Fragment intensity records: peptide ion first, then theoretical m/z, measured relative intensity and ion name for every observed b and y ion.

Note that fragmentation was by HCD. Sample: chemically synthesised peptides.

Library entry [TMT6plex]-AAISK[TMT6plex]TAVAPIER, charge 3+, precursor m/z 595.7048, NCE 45
175.12 = 1000 y(1); 301.21 = 480 b(1); 304.16 = 70 y(2); 372.24 = 500 b(2); 465.31 = 150 b(5)++; 485.33 = 230 b(3); 514.30 = 200 y(4); 515.84 = 300 b(6)++; 551.36 = 550 b(7)++; 572.36 = 80 b(4);
585.34 = 160 y(5); 600.89 = 330 b(8)++; 636.41 = 270 b(9)++; 650.89 = 60 y(10)++; 684.40 = 70 y(6); 742.95 = 30 y(12)++; 755.44 = 110 y(7); 806.00 = 30 b(12)++; 856.49 = 120 y(8)

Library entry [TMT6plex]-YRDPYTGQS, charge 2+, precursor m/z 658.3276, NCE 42
106.05 = 276 y(1); 234.11 = 207 y(2); 381.21 = 207 b(4)++; 393.23 = 414 b(1); 462.74 = 276 b(5)++; 513.27 = 172 b(6)++; 541.78 = 483 b(7)++; 549.33 = 379 b(2); 605.81 = 207 b(8)++; 652.29 = 379 y(6);
664.36 = 1000 b(3); 761.41 = 103 b(4); 923.42 = 103 y(8); 1082.55 = 207 b(7)

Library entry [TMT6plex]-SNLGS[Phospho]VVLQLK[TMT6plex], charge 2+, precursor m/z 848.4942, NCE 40
317.20 = 190 b(1); 376.28 = 1000 y(1); 431.25 = 370 b(2); 489.36 = 380 y(2); 544.33 = 150 b(3); 601.35 = 130 b(4); 617.42 = 230 y(3); 730.50 = 280 y(4); 829.57 = 200 y(5); 928.64 = 80 y(6);
966.49 = 60 b(7)

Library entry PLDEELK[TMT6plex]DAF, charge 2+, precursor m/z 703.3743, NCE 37
166.09 = 170 y(1); 211.14 = 310 b(2); 326.17 = 460 b(3); 455.21 = 160 b(4); 527.80 = 120 b(7)++; 584.26 = 170 b(5); 585.32 = 100 b(8)++; 709.41 = 700 y(4); 822.49 = 620 y(5); 951.53 = 420 y(6);
1080.58 = 370 y(7); 1195.60 = 1000 y(8); 1308.69 = 390 y(9)

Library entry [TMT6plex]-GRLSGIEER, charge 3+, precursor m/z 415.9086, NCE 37
175.12 = 1000 y(1); 222.15 = 260 b(2)++; 273.65 = 20 y(4)++; 278.69 = 30 b(3)++; 287.19 = 100 b(1); 304.16 = 830 y(2); 322.21 = 40 b(4)++; 350.72 = 270 b(5)++; 407.26 = 200 b(6)++; 433.20 = 480 y(3);
443.29 = 30 b(2); 471.78 = 320 b(7)++; 480.27 = 20 y(8)++; 536.30 = 120 b(8)++; 556.38 = 20 b(3); 603.31 = 490 y(5); 690.34 = 500 y(6); 700.43 = 50 b(5); 803.43 = 150 y(7); 813.51 = 20 b(6)